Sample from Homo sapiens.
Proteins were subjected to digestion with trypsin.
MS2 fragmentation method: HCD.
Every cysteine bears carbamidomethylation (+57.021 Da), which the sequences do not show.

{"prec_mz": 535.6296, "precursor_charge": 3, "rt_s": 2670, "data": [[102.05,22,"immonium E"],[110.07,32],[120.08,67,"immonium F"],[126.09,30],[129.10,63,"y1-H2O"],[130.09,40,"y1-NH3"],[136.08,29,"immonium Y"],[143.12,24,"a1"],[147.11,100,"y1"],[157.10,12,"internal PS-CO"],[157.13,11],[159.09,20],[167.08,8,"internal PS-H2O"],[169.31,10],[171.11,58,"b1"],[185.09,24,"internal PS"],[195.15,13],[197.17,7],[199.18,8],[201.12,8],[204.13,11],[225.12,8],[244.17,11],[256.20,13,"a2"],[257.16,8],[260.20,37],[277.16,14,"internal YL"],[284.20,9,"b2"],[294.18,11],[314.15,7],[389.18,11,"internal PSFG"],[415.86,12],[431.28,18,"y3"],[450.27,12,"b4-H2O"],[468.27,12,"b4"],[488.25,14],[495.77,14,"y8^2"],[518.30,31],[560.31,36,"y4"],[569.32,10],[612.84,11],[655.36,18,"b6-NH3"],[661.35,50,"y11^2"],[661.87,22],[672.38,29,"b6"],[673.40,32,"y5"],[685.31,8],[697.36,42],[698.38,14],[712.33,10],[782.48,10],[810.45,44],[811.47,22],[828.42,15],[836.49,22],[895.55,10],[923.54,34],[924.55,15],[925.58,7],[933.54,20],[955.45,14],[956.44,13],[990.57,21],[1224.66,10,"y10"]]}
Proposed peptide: [Acetyl]-KLPSFGPYLEQRK
Certainty: 99%
Next best: none
PTMs: acetylation on the N-terminus
Explained intensity: 53%
Cleavages seen: 10 of 12
Protein: Dihydropyrimidine dehydrogenase [NADP(+)] (DPYD, Q12882)